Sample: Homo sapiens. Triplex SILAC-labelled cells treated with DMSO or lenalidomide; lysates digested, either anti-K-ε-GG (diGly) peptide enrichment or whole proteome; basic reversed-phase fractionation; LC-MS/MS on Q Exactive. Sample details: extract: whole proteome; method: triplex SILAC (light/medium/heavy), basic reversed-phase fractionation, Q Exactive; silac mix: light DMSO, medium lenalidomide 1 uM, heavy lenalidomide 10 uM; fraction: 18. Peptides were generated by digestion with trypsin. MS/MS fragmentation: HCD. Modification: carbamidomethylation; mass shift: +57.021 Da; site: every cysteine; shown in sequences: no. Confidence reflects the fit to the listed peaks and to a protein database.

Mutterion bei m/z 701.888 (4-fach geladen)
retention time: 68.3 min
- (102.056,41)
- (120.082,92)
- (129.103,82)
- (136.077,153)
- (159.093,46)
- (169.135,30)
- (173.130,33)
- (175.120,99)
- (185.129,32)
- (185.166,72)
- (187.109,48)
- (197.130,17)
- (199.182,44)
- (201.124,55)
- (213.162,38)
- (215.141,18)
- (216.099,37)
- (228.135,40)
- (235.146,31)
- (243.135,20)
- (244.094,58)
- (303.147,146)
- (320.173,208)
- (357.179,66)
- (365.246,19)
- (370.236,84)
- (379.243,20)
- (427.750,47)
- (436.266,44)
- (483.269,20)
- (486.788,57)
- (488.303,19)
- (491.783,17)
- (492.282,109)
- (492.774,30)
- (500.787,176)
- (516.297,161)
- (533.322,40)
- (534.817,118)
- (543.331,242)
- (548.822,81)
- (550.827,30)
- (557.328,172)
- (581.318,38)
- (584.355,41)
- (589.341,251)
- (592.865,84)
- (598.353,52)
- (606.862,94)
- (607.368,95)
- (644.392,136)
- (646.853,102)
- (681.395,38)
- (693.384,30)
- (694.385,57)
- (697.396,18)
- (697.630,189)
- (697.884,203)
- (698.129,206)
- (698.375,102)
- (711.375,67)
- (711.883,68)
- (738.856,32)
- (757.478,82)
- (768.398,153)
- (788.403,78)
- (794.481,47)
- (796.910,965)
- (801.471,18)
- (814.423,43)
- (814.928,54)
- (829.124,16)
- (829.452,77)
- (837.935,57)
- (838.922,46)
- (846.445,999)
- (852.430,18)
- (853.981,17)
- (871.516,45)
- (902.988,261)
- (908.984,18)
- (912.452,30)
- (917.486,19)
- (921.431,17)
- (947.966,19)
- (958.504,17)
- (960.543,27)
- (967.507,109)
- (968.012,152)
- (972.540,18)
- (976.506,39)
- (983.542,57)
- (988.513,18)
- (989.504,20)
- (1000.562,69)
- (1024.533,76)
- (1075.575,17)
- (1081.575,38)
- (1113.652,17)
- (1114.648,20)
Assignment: YRPVKLNEIVGNEDTVSRLEVFAR
Posterior probability: 99%
PTMs: none
Matched intensity: 79%
Source protein: Replication factor C subunit 2 (RFC2, P35250)
Protein positions: 42-65
Protein's organism: Homo sapiens
Order not fixed by the main ion series: Y1-R2, P3-V4, T15-A23
Fragment ions:
175.120 → y1
589.341 → y10++
646.853 → y11++
711.375 → y12++
768.398 → y13++
796.910 → y14++
846.445 → y15++
902.988 → y16++
967.507 → y17++
1024.533 → y18++
829.124 → y22+++
320.173 → b2
516.297 → b4
644.392 → b5
757.478 → b6
379.243 → b6++
871.516 → b7
436.266 → b7++
1000.562 → b8
500.787 → b8++
1113.652 → b9
557.328 → b9++
606.862 → b10++
814.423 → b14++
788.403 → y14-NH3++
837.935 → y15-NH3++
958.504 → y17-H2O++
303.147 → b2-NH3
370.236 → b6-H2O++
427.750 → b7-NH3++
983.542 → b8-NH3
491.783 → b8-H2O++
598.353 → b10-NH3++
488.303 → a4
697.630 → precursor-NH3++++
169.135 → int. PV-CO
173.130 → int. TV-CO
185.166 → int. IV-CO
187.109 → int. VS
197.130 → int. PV
201.124 → int. TV
213.162 → int. IV
215.141 → int. EI-CO
216.099 → int. NE-CO
228.135 → int. LN
243.135 → int. EI
244.094 → int. NE
357.179 → int. LNE
681.395 → int. PVKLNE
102.056 → Imm-E
120.082 → Imm-F
136.077 → Imm-Y
607.368 → b10++ isotope
697.884 → precursor-NH3++++ isotope
698.129 → precursor-NH3++++ 2nd isotope
698.375 → precursor-NH3++++ 3rd isotope
711.883 → y12++ isotope
814.928 → b14++ isotope
968.012 → y17++ isotope
1114.648 → b9 isotope